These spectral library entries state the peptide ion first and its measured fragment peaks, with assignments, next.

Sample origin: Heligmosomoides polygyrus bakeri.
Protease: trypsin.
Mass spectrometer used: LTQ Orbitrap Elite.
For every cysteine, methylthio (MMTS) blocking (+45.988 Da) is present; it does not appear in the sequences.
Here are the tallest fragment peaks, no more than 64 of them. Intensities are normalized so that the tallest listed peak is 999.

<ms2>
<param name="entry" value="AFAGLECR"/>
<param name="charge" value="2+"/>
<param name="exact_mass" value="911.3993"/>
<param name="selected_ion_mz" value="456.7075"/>
<x>110.0704 115.0859 120.0800 123.1163 129.1020 136.0715 143.1171 147.1122 156.0816 166.0517 171.1158 173.0839 175.1182 177.1009 183.1540 187.1436 189.0743 191.1174 199.1079 211.1436 219.1125 226.1042 231.1405 240.1315 242.1498 249.0711 251.0684 257.0948 263.1343 282.1790 307.0974 309.1293 313.6863 321.0936 324.1245 345.1914 392.1632 412.1498 438.2553 453.1569 472.2072 566.2438 586.2842 595.2859 623.2643 626.3720 694.3006</x>
<height>31 20 436 18 85 42 114 73 48 17 90 13 57 20 58 12 17 645 29 62 310 19 18 26 14 15 27 14 64 29 34 34 29 32 127 44 26 89 66 70 33 55 84 18 462 43 999</height>
<label>"" "" "imm(F)" "" "" "" "" "" "" "" "" "" "y1" "" "" "" "" "a2" "" "" "b2" "" "" "" "internal-AGL" "" "" "" "" "" "" "" "" "" "" "" "" "" "" "y3" "" "y4" "" "" "y5" "" "y6"</label>
</ms2>
P(correct): 98%

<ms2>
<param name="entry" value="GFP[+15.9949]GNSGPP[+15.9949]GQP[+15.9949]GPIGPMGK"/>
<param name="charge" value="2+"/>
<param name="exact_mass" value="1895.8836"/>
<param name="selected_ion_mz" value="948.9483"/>
<x>147.1123 171.0762 177.1019 188.1026 204.1300 257.1245 285.1208 354.1428 372.1512 396.1888 412.1523 429.1724 432.2280 461.2157 472.1880 489.2510 526.2270 548.2474 559.2151 576.2415 598.2271 605.2682 616.2391 632.8207 661.3325 699.3881 713.3127 756.4086 761.8690 776.3958 807.3275 824.3535 828.8914 833.4203 838.3937 846.9038 869.4553 917.4130 920.4378 939.9389 980.4890 994.4191 1011.4192 1028.4432 1054.5354 1167.5822 1204.5573 1264.6353 1321.6562 1408.6781 1579.7568 1692.7771</x>
<height>11 15 28 13 47 15 79 19 53 17 40 28 59 10 14 158 14 12 18 27 11 23 29 140 23 42 14 21 11 13 24 82 20 11 122 999 334 12 25 43 11 14 29 61 27 75 37 200 133 81 15 11</height>
<label>"y1" "internal-P[+15.9949]G" "a2" "" "" "" "internal-P[+15.9949]GN" "" "internal-P[+15.9949]GNS" "internal-PP[+15.9949]GQ" "" "internal-P[+15.9949]GNSG" "y4" "" "" "y5" "internal-P[+15.9949]GNSGP" "a6" "b6-NH3" "b6" "" "" "b7-NH3" "y13^2" "y14^2" "y7" "" "y8" "y16^2" "" "" "" "" "" "y18-NH3^2" "y18^2" "y9" "" "y19^2" "p-H2O^2" "y10-NH3" "" "b11-NH3" "b11" "y11" "y12" "" "y13" "y14" "y15" "y17" ""</label>
</ms2>
P(correct): 90%

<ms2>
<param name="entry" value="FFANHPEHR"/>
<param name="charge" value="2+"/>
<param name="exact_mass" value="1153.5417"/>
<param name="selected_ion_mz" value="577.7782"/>
<x>110.0708 120.0803 175.1189 212.1196 252.1093 267.1495 295.1447 312.1784 333.1449 338.1702 345.1757 366.1804 378.1646 395.1916 422.1978 430.7107 480.2264 495.7328 504.2455 509.7307 538.2748 569.2670 572.2684 589.2900 617.2844 675.3340 746.3894 789.3766 843.3846 860.4131 980.4371</x>
<height>85 323 281 33 61 457 290 299 29 145 83 94 51 131 82 341 42 80 391 74 999 329 66 246 167 246 40 229 130 465 43</height>
<label>"imm(H)" "imm(F)" "y1" "" "internal-NH" "a2" "b2" "y2" "" "y5^2" "" "b3" "" "y6^2" "b7^2" "y7^2" "b4" "y8-NH3^2" "y8^2" "" "y4" "p-NH3^2" "" "a5" "b5" "y5" "" "y6" "b7" "y7" "b8"</label>
</ms2>
P(correct): 99%